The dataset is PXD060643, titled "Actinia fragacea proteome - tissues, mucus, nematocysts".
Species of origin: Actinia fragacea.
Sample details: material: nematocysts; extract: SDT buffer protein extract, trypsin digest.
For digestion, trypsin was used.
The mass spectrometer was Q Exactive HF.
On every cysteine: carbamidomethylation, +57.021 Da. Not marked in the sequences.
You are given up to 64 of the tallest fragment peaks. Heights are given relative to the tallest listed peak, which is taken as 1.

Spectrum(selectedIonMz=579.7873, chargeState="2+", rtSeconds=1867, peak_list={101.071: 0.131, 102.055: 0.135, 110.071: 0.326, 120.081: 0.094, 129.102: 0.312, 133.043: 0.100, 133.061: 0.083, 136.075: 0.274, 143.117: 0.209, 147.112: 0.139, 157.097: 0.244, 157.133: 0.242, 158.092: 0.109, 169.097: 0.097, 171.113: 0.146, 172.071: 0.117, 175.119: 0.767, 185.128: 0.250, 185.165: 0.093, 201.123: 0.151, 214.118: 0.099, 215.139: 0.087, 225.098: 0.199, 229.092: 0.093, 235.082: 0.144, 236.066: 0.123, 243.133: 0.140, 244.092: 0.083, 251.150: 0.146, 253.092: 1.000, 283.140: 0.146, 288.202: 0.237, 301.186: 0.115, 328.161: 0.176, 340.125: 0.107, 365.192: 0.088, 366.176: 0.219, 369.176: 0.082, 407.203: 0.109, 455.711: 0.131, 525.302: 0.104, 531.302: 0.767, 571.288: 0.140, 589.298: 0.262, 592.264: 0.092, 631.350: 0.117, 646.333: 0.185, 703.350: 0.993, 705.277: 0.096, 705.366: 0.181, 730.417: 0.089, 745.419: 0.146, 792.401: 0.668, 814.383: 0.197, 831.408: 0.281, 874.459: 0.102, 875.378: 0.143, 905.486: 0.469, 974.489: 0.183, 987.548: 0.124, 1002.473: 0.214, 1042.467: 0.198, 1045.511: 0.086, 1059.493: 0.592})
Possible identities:
* VGGNQGDGWIR (confident, 99%)
Modifications: none; Formula: C49H75N17O16; Monoisotopic mass: 1157.5578 Da; Intensity explained: 41%; Bonds covered: 9 of 10; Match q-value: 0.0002; Source protein: MAM and LDL-receptor class A domain-containing protein 2-like (LOC116297172, A0A6P8I808); Measured neutral mass: 1157.560 Da; Order not shown by the fragments: G8-W9
Ions assigned:
ion	m/z
y6	703.350
y1	175.119
y4	531.302
y10	1059.493
a2	129.102
y7	831.408
b2	157.097
y2	288.202
y9	1002.473
y10-NH3	1042.467
y7-NH3	814.383
y5	646.333
b4	328.161
Imm-Q	101.071
y7-H2O++	407.203
y1-NH3	158.092
b3	214.118
internal GGN	229.092